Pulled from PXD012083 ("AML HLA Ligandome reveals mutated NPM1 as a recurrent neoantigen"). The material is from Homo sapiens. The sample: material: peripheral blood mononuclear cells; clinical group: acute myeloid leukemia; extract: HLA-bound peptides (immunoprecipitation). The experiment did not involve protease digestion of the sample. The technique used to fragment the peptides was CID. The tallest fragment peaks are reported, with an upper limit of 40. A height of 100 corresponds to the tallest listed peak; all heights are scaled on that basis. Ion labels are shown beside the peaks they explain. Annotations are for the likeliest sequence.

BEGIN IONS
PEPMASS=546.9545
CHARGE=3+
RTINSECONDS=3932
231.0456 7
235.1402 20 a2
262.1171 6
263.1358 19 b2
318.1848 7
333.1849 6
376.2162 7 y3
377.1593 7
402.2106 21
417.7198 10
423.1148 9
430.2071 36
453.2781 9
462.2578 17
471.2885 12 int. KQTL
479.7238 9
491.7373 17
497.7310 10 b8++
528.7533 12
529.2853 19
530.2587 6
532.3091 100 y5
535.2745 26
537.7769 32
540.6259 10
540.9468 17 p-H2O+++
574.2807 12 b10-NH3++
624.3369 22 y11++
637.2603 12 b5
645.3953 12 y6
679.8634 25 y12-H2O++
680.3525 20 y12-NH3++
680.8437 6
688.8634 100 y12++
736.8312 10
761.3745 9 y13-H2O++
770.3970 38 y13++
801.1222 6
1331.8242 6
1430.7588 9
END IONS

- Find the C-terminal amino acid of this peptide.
  It is lysine (K).

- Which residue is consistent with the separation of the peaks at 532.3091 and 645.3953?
  A residue mass of 113.0841, that of leucine or isoleucine (L/I), matches the observed gap of 113.0862.

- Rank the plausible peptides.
  VYENMKQTLGVTQK (prob. 99%)

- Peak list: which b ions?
  b2, b5 and b8.

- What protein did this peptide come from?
  Mitochondrial adenyl nucleotide antiporter SLC25A24 (SLC25A24, Q6NUK1), residues 464 to 477.